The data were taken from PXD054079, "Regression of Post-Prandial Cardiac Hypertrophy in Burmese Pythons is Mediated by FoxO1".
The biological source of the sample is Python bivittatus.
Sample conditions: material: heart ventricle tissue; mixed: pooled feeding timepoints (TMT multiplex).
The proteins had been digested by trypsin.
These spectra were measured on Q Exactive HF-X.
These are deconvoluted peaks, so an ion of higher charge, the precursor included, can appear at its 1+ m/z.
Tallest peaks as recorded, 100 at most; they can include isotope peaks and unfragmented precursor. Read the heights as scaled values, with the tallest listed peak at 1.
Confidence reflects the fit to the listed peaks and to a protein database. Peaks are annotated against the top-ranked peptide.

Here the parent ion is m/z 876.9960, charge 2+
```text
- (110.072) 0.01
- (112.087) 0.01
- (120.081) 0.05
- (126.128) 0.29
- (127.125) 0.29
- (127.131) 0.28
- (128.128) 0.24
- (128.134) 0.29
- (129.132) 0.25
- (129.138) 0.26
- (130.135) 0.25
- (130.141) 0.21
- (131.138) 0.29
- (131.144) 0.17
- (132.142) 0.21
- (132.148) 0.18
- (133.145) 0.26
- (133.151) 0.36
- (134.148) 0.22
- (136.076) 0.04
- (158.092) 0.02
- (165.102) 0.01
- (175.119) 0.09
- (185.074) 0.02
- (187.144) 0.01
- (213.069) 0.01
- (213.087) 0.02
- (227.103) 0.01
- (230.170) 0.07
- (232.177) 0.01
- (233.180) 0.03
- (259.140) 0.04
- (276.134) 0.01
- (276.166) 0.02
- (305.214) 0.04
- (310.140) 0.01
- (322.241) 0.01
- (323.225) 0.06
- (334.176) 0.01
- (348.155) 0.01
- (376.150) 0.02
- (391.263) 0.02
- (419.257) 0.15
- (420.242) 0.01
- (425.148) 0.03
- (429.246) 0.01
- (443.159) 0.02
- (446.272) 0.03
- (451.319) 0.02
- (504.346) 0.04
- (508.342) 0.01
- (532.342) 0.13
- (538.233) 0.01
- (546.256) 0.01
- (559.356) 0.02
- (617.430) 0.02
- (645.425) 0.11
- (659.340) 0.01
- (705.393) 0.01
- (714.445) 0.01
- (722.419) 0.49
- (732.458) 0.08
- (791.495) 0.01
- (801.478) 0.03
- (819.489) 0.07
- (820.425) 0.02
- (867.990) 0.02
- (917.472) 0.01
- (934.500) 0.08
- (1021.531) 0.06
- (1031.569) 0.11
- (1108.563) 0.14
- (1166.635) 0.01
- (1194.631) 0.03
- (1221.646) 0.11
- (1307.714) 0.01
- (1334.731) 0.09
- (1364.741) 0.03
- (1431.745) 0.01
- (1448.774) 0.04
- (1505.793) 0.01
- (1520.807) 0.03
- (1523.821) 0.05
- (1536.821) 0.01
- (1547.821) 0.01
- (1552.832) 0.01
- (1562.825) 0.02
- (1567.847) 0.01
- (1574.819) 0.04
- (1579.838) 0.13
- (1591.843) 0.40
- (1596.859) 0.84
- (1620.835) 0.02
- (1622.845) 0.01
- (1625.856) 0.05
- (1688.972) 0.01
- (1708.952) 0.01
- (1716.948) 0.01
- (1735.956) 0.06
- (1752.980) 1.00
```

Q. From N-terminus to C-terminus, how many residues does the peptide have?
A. Length: 13 residues.

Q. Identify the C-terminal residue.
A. It is arginine (R).

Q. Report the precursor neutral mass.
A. 1751.977 Da [(m/z − 1.00728) × 2].

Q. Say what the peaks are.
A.
  175.12 y1 +R
  276.17 y2 +T
  446.27 y4 +GI
  559.36 y5 +L
  722.42 y6 +Y
  934.50 y8 +PD
  1021.53 y9 +S
  1108.56 y10 +S
  1221.65 y11 +L
  1334.73 y12 +L
  419.26 b1 +(tmtpro)-N
  532.34 b2 +L
  645.43 b3 +L
  732.46 b4 +S
  819.49 b5 +S
  1031.57 b7 +PD
  1194.63 b8 +Y
  1307.71 b9 +L
  1364.74 b10 +G
  158.09 y1-NH3
  259.14 y2-NH3
  429.25 y4-NH3
  705.39 y6-NH3
  820.43 y7-NH3
  917.47 y8-NH3
  714.45 b4-H2O
  801.48 b5-H2O
  391.26 a1
  504.35 a2
  617.43 a3
  791.50 a5
  1166.64 a8
  867.99 precursor-H2O++
  1752.98 precursor
  213.09 internal PD
  334.18 internal YLG
  376.15 internal PDY
  546.26 internal PDYLG
  659.34 internal PDYLGI
  112.09 Imm-R-NH3
  136.08 Imm-Y
  305.21 intact tag
  126.13 reporter
  127.13 reporter
  127.13 reporter
  128.13 reporter
  128.13 reporter
  129.13 reporter
  129.14 reporter
  130.14 reporter
  130.14 reporter
  131.14 reporter
  131.14 reporter
  132.14 reporter
  132.15 reporter
  133.15 reporter
  133.15 reporter
  134.15 reporter

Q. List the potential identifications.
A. {"(tmtpro)-NLLSSPDYLGITR": "99%"}

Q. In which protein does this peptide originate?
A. Laminin subunit alpha-2 (LAMA2, A0A9F5ICV6), residues 1967 to 1979.

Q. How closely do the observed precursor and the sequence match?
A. Calc. m/z 876.9944, error +1.8 ppm.

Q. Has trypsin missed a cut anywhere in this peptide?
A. No, none.